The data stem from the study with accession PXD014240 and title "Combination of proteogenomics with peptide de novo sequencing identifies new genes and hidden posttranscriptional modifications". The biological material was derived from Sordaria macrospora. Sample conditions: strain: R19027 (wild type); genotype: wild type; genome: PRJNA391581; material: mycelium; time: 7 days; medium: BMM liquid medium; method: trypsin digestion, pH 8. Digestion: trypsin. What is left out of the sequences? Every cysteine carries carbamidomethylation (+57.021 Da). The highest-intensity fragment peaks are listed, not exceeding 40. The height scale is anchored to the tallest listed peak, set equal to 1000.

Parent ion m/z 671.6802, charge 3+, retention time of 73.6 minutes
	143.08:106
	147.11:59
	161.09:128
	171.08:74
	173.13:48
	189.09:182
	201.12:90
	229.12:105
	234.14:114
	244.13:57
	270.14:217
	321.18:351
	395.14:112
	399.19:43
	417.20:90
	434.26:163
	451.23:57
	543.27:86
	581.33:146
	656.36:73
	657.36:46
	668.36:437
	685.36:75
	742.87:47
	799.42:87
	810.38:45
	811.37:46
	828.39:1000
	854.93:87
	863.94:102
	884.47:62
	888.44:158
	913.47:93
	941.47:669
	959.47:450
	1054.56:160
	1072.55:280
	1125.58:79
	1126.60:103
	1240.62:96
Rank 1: STVELDKDALLCSFLSSK
How sure: 99%
Theoretical neutral mass: 2012.0136 Da
Precursor error: +2.6 ppm
Species: Sordaria macrospora
Measured neutral mass: 2012.019 Da
Order not fixed by the main ion series: S1-T2, V3-E4, L5-K7
Peak identities: y1 at 147.11; y2 at 234.14; y3 at 321.18; y3²⁺ at 161.09; y4 at 434.26; y5 at 581.33; y6 at 668.36; y7 at 828.39; y8 at 941.47; y9 at 1054.56; y11 at 1240.62; b2 at 189.09; b4 at 417.20; b8 at 888.44; b9 at 959.47; b10 at 1072.55; y7-H2O at 810.38; y7-NH3 at 811.37; y15-NH3²⁺ at 854.93; b2-H2O at 171.08; b3-H2O at 270.14; b4-H2O at 399.19; internal TV-CO at 173.13; internal TV at 201.12; internal VE at 229.12; internal DK at 244.13; internal CSF at 395.14